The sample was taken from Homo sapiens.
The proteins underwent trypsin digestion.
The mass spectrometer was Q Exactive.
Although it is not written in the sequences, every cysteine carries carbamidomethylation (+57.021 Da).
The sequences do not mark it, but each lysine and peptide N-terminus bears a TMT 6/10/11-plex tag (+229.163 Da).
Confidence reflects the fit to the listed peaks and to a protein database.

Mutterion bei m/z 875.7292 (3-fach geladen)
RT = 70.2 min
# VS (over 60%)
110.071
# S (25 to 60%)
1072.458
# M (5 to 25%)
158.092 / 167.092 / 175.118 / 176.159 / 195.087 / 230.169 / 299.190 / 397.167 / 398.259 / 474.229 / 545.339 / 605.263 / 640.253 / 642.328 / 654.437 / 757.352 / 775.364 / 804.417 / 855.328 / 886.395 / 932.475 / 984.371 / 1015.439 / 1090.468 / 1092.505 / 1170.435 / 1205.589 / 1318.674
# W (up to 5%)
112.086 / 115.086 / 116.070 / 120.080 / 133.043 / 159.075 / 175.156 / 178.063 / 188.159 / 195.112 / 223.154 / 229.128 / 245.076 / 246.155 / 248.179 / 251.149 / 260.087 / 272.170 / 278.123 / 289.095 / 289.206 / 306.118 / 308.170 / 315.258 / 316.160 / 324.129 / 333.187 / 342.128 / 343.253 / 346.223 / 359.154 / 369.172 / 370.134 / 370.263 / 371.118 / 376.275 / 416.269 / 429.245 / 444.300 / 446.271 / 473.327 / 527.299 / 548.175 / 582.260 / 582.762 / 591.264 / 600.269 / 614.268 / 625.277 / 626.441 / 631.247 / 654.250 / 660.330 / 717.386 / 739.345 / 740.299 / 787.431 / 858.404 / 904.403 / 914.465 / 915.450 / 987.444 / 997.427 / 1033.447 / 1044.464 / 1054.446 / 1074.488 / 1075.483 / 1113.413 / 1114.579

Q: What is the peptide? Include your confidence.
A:
- S(+79.97)VEDDEEGHLICQSGDVLSAR - 99%

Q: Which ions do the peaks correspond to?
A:
175.118	y1
246.155	y2
333.187	y3
446.271	y4
545.339	y5
717.386	y7
804.417	y8
932.475	y9
1092.505	y10
1205.589	y11
1318.674	y12
397.167	b1
625.277	b3
740.299	b4
855.328	b5
984.371	b6
1113.413	b7
1170.435	b8
654.250	b9^2
158.092	y1-17
229.128	y2-17
316.160	y3-17
429.245	y4-17
914.465	y9-18
915.450	y9-17
1074.488	y10-18
1075.483	y10-17
398.259	b2-98
527.299	b3-98
642.328	b4-98
757.352	b5-98
886.395	b6-98
1015.439	b7-98
1072.458	b8-98
605.263	b9-98^2
369.172	a1
159.075	SA internal
167.092	GH-28 internal
195.087	GH internal
223.154	HL-28 internal
245.076	ED internal
251.149	HL internal
260.087	SGD internal
289.095	CQ internal
306.118	EGH-18 internal
308.170	GHL internal
324.129	EGH internal
359.154	SGDV internal
110.071	immonium H
112.086	immonium R-17
133.043	immonium C(cam)
230.169	cleaved tag

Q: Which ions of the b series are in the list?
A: b1, b3, b4, b5, b6, b7, b8 and b9.

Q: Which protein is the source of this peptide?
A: Dual specificity protein kinase CLK1 (CLK1, P49759), residues 140 to 160.